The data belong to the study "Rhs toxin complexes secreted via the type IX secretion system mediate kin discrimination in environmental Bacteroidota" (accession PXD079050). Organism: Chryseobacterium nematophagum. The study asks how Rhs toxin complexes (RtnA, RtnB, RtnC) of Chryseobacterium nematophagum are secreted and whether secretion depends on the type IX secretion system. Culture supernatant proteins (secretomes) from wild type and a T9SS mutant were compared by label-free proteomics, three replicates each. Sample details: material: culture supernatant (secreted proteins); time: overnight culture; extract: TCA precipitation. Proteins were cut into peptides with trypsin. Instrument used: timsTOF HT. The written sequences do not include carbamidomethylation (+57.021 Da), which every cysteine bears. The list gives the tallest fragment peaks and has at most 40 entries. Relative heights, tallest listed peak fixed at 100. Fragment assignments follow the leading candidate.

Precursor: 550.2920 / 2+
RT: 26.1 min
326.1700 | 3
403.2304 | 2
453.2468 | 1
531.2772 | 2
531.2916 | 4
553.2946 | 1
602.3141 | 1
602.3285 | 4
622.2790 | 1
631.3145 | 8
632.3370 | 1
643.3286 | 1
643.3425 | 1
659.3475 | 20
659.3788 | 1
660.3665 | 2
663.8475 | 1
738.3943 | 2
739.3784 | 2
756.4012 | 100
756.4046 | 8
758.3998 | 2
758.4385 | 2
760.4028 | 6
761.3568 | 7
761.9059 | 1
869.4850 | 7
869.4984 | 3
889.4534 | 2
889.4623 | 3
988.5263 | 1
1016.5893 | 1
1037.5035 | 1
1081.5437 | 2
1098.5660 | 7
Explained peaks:
- 756.40: y7
- 659.35: y6
- 869.49: y8
- 531.29: y4
- 602.33: y5
- 326.17: b3-H2O
- 739.38: y7-NH3
- 738.39: y7-H2O
- 403.23: y3
- 453.25: PGAQV internal
Leading candidate: ETLPGAQVER (prob. 99%)
Mods: none; Formula: C46H78N14O17; Calculated mass: 1098.5669 Da; Mass error: +2.3 ppm; Explained intensity: 68%; Cleavages seen: 6 of 9; Protein match: Glycine zipper 2TM domain-containing protein (D1631_14620, A0A3M7LBG9); Precursor neutral mass: 1098.569 Da; Order not fixed by the main ion series: E1-T2, V8-R10